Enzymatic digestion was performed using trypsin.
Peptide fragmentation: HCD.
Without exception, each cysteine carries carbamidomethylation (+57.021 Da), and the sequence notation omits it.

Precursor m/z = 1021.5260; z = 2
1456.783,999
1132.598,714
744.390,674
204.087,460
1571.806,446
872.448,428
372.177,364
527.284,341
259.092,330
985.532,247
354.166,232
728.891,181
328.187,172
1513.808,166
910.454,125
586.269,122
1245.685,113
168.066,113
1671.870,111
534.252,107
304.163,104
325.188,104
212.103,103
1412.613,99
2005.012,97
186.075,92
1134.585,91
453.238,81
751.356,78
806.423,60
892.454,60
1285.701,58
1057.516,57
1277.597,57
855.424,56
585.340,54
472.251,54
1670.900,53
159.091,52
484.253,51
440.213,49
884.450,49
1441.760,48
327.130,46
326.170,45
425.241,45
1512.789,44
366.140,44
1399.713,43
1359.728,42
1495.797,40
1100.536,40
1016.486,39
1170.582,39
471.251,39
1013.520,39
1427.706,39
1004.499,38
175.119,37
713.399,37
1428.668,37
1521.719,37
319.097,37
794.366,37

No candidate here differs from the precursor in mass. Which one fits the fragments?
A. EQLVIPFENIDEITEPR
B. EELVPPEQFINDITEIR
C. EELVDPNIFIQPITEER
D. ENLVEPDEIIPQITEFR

C
Per candidate, the matched b and y ions number 4 for A, 6 for B, 18 for C and 2 for D.

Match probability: 99%
Fragment matches:
y1: 175.119
y2: 304.163
y4: 534.252
y6: 744.390
y7: 872.448
y8: 985.532
y9: 1132.598
y10: 1245.685
y11: 1359.728
y12: 1456.783
y12^2+: 728.891
y13: 1571.806
b2: 259.092
b3: 372.177
b4: 471.251
b5: 586.269
b8: 910.454
b9: 1057.516
y7-NH3: 855.424
b3-H2O: 354.166
b4-H2O: 453.238
PN internal: 212.103
PNI internal: 325.188
DPN internal: 327.130
LVD internal: 328.187
LVDP internal: 425.241
DPNI internal: 440.213
PNIFI internal: 585.340
PNIFIQ internal: 713.399